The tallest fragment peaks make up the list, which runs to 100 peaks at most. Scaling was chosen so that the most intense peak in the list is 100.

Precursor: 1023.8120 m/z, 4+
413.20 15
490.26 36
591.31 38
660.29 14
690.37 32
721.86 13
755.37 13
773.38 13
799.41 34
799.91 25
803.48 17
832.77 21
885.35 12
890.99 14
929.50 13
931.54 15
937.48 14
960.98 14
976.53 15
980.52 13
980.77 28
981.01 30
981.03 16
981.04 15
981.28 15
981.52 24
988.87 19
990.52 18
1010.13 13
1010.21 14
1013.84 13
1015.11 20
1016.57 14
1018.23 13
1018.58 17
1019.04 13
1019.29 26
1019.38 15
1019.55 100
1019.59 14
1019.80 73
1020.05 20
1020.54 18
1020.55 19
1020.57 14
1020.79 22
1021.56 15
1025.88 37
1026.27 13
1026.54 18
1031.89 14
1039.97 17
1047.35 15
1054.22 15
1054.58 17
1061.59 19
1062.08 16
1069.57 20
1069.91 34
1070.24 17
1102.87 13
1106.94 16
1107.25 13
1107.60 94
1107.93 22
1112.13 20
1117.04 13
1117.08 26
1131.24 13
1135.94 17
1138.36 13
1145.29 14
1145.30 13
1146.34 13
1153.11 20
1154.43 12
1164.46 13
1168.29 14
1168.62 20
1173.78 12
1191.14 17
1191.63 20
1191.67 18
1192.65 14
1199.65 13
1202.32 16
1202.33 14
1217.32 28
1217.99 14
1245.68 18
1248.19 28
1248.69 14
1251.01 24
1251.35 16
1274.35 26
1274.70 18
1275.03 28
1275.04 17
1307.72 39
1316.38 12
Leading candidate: TAVATDTILNQKGQGVIC[Carbamidomethyl]VYVAIGQKASSVSQIVTTLEK at M+1
ID confidence: 45%
Could also be: TAVATDTILNQKGQGVIC[Carbamidomethyl]VYVAIGQ[Deamidated]KASSVSQIVTTLEK (10%); TAVATDTILNQKGQGVIC[Carbamidomethyl]VYVAIGQKASSVSQ[Deamidated]IVTTLEK (10%); TAVATDTILN[Deamidated]QKGQGVIC[Carbamidomethyl]VYVAIGQKASSVSQIVTTLEK (5%)
Measured neutral mass: 4091.219 Da (M+1 peak)
Identified fragments for the first candidate:
ion	m/z
y4	490.26
y5	591.31
y6	690.37
y7	803.48
y8	931.54
y9	1018.58
y20++	1061.59
y22++	1191.14
b7	660.29
b8	773.38
b16++	799.41
b8-H2O	755.37

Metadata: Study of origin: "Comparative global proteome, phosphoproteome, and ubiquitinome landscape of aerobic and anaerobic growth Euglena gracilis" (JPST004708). The sample is from Euglena gracilis. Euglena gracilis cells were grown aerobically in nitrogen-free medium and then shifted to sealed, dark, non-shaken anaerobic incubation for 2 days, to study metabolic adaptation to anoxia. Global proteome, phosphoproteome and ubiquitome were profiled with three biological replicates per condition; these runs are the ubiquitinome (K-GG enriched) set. Recorded for this sample: strain: NIES-48; material: cells; treatment: anaerobic (sealed, dark, no shaking, 2 days); medium: nitrogen-free modified Cramer-Myers medium pH 3.5; extract: K-epsilon-GG ubiquitin remnant peptide enrichment; method: timsTOF HT, 60 min gradient, DDA. Proteins were digested with trypsin. MS2 resolution: low (0.5 m/z tolerance).